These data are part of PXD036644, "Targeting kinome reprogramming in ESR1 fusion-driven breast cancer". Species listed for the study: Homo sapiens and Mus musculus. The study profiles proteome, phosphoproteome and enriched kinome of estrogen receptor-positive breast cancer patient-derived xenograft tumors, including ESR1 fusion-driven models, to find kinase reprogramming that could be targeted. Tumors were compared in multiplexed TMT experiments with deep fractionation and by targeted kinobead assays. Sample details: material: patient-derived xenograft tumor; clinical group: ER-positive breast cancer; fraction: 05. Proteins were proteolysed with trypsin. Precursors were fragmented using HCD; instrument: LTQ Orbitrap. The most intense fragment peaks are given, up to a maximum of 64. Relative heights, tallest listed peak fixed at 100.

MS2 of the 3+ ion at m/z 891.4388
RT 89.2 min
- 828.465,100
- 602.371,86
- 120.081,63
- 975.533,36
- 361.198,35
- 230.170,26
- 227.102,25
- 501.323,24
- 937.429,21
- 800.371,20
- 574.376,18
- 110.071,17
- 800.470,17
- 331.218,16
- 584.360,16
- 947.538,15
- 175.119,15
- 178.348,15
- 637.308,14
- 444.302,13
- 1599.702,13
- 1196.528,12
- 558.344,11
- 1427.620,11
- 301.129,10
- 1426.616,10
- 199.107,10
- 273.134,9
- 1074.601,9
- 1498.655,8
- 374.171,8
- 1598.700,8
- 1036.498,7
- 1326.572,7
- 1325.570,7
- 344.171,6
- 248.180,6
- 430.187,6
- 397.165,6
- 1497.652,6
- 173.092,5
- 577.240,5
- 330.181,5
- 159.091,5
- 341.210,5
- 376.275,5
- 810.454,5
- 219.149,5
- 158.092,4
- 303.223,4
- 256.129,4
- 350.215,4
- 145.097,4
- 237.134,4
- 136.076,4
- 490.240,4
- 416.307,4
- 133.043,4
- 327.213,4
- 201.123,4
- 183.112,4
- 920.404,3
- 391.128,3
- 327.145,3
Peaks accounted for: 110.071 imm. H; 120.081 imm. F; 133.043 imm. C(cam); 136.076 imm. Y; 145.097 internal-TA-CO; 158.092 y1-NH3; 159.091 imm. W; 173.092 internal-TA; 175.119 y1; 183.112 internal-VT-H2O; 199.107 internal-TP; 201.123 internal-VT; 227.102 internal-PE; 230.170 tag ion; 237.134 internal-VH; 256.129 internal-GTP; 273.134 internal-HY-CO; 301.129 internal-HY; 303.223 a1; 331.218 b1; 344.171 y2-NH3; 361.198 y2; 374.171 internal-PEF; 391.128 internal-TEC[+57.0215]; 397.165 internal-C[+57.0215]VH; 416.307 a2; 444.302 b2; 490.240 y3; 501.323 b3; 574.376 a4; 577.240 internal-HYFE; 584.360 b4-H2O; 602.371 b4; 637.308 y4; 800.371 y5; 800.470 a6; 810.454 b6-H2O; 828.465 b6; 920.404 y6-NH3; 937.429 y6; 947.538 a7; 975.533 b7; 1036.498 y7; 1074.601 b8; 1196.528 y8; 1325.570 y9; 1326.572 y9 13C; 1426.616 y10; 1427.620 y10 13C; 1497.652 y11; 1498.655 y11 13C; 1598.700 y12; 1599.702 y12 13C
Assignment: [+229.1629]-TLGTPEFVTATEC[+57.0215]VHYFEWR 99%
Elemental formula: C120[13C]4H179N28[15N]O35S | Monoisotopic mass: 2671.2944 Da | Error: +0.1 ppm | Observed mass: 2671.295 Da